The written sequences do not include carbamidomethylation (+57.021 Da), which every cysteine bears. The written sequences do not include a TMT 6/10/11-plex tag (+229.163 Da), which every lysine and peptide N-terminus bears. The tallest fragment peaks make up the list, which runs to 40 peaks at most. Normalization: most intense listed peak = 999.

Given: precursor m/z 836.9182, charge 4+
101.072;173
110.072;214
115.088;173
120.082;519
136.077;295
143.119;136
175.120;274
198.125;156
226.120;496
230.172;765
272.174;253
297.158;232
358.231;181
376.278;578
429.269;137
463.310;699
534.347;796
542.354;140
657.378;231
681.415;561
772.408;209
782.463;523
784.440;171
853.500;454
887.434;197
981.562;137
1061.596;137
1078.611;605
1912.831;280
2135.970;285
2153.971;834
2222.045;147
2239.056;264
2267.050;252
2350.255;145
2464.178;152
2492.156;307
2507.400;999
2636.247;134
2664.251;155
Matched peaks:
y1 +K 376.278
y2 +S 463.310
y3 +A 534.347
y4 +F 681.415
y5 +T 782.463
y6 +A 853.500
y7 +Q 981.562
y8 +P 1078.611
b1 +Q 358.231
b2 +A 429.269
b3 +I 542.354
b4 +D 657.378
b5 +D 772.408
b16 1912.831
b19 +LAG 2153.971
b20 +L 2267.050
b22 +PQ 2492.156
b24 +AT 2664.251
y8-NH3 1061.596
b19-H2O 2135.970
a20 2239.056
a22 2464.178
a24 2636.247
int(PQ-CO) 198.125
int(PQ) 226.120
int(PQA) 297.158
imm Q 101.072
imm F 120.082
intact tag 230.172
Top candidate: QAIDDDSNQTGQMVAALAGLPQATFASK + a calcium ion in place of two protons (+37.947 Da) (site open) [good]
Neutral mass: 3343.644 Da

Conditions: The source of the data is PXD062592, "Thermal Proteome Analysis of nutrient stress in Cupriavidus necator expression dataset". In terms of species, the sample is from Cupriavidus necator H16. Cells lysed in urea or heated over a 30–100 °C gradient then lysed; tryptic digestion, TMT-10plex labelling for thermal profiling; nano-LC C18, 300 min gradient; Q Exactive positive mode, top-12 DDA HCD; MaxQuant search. Sample conditions: strain: H16; material: cells. Digestion enzyme: trypsin. MS instrument: Q Exactive. Processing: isotope clusters collapsed and converted to charge 1; other peaks left as measured.